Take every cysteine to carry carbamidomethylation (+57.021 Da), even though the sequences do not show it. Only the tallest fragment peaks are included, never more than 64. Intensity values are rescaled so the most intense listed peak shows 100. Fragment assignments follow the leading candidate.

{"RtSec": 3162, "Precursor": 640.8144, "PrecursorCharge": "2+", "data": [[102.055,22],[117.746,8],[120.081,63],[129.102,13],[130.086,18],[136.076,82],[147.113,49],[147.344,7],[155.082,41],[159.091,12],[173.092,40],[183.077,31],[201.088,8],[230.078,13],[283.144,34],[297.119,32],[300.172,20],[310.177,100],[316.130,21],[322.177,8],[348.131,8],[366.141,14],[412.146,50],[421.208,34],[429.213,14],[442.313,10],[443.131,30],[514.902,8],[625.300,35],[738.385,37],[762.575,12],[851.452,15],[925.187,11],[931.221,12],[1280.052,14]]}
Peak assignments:
m/z 147.113: y1+ +K
m/z 310.177: y2+ +Y
m/z 625.300: y4+ +WE
m/z 738.385: y5+ +I
m/z 201.088: b2+ +EA
m/z 129.102: y1-H2O+
m/z 130.086: y1-NH3+
m/z 421.208: y3-H2O+
m/z 183.077: b2-H2O+
m/z 297.119: b3-H2O+
m/z 412.146: b4-H2O+
m/z 102.055: a1+
m/z 173.092: a2+
m/z 230.078: internal-ND
m/z 300.172: internal-IW
m/z 316.130: internal-WE
m/z 429.213: internal-IWE
m/z 136.076: immonium Y
m/z 159.091: immonium W
Top candidate: EANDIIWEYK [70%]; alternatively EANDLIWEYK [25%]
The sequence fits with Ile and with Leu.
Observed mass: 1279.614 Da

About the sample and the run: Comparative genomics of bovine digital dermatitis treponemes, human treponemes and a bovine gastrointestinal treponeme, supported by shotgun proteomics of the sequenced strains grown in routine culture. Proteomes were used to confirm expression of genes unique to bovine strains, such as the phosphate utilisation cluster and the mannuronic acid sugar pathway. Peptides were produced with trypsin as the protease. Which instrument? Q Exactive.